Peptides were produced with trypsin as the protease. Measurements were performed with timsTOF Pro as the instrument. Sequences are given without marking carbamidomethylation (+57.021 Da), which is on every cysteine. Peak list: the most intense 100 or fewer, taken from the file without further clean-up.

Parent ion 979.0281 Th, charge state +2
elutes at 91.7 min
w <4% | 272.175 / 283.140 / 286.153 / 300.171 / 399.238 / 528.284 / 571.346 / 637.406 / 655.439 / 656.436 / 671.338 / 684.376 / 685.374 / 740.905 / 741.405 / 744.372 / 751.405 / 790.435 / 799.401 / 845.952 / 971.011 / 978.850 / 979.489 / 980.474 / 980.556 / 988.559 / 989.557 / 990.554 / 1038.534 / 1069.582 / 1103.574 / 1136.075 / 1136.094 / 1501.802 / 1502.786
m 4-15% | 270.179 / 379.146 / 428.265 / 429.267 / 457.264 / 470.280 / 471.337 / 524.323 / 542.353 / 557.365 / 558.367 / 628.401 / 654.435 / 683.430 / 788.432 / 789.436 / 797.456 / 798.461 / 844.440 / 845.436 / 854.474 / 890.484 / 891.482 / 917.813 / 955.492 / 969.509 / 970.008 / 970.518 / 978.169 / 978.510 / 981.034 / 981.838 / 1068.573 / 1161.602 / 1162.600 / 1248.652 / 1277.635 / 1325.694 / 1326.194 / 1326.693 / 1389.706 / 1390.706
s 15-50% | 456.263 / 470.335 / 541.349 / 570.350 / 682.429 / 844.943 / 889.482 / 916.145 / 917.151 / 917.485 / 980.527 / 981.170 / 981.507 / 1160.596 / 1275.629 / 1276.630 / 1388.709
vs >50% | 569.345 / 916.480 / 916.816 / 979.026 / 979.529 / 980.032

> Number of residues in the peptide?
18 residues in total.

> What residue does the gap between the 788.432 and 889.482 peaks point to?
The gap equals 101.050 and corresponds to threonine (T), which has a residue mass of 101.048.

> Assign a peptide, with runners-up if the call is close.
- LGVWILDGDVTCASPLLK (confident, 99%)

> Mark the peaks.
p++ 13C: 979.529
p++: 979.026
b5: 569.345
p++ 13C2: 980.032
b4: 456.263
p++ 13C3: 980.527
y4: 470.335
y8: 889.482
b6: 682.429
y13: 1388.709
a5: 541.349
y11: 1160.596
b5 13C: 570.350
y12 13C: 1276.630
y12: 1275.629
y15++ 13C: 844.943
b4 13C: 457.264
a4: 428.265
y5: 557.365
b7: 797.456
p-NH3++: 970.518
b7 13C: 798.461
y4 13C: 471.337
y8 13C: 890.484
y13 13C: 1389.706
y7: 788.432
y11 13C: 1161.602
y12 13C2: 1277.635
y15++: 844.440
b6 13C: 683.430
a5 13C: 542.353
a6: 654.435
y6: 628.401
y13 13C2: 1390.706
b10: 1068.573
y5 13C: 558.367
y11 13C2: 1162.600
y8 13C2: 891.482
b3: 270.179
b8: 854.474
b9: 969.509
a4 13C: 429.267
y7 13C: 789.436
a6 13C: 655.439
y7 13C2: 790.435
y14: 1501.802
b10 13C: 1069.582
y10: 1103.574
y14++: 751.405
internal-VWI: 399.238
p-NH3++ 13C: 971.011
y9: 988.559
internal-WILD: 528.284

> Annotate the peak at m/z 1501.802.
For m/z 1501.802, the assignment is y14: the last 14 residues (ILDGDVTCASPLLK), charge 1+.

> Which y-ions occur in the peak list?
y4, y5, y6, y7, y8, y9, y10, y11, y12, y13, y14 and y15.